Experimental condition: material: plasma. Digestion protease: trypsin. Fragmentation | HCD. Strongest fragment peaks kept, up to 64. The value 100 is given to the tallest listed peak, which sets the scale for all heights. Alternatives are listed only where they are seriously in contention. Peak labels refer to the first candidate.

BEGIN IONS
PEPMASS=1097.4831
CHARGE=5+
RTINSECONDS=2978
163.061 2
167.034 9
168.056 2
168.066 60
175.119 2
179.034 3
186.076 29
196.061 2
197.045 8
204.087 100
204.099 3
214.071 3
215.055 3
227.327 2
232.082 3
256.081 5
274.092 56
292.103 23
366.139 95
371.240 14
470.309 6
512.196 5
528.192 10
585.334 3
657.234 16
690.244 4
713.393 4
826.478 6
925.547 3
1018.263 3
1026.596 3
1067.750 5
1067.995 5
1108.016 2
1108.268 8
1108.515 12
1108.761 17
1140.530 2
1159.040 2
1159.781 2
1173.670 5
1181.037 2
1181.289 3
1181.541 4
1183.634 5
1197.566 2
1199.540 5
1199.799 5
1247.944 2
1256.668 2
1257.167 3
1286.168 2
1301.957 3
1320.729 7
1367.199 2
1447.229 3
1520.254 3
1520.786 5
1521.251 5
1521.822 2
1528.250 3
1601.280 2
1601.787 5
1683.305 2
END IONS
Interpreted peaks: y(1) +R at 175.119, y(3) +PV at 371.240, y(4) +V at 470.309, y(5) +D at 585.334, y(6) +Q at 713.393, y(7) +L at 826.478, y(8) +V at 925.547, y(9) +T at 1026.596, y(10) +F at 1173.670, y(11) +F at 1320.729, HexNAc-2H2O at 168.066, HexNAc-H2O at 186.076, HexNAc at 204.087, HexHexNAc at 366.139, HexHexNAcFuc at 512.196, Hex2HexNAc at 528.192, Y1(2+) at 1183.634, Y1+Fuc(2+) at 1256.668, Y4(2+) at 1447.229, Y5(2+) at 1528.250, Y1+Fuc(2+)+i at 1257.167
Matches:
* VSNQTLSLFFTVLQDVPVR plus an N-glycan near 3318 Da; its composition is open, taking the precursor as the M+2 isotope peak | probable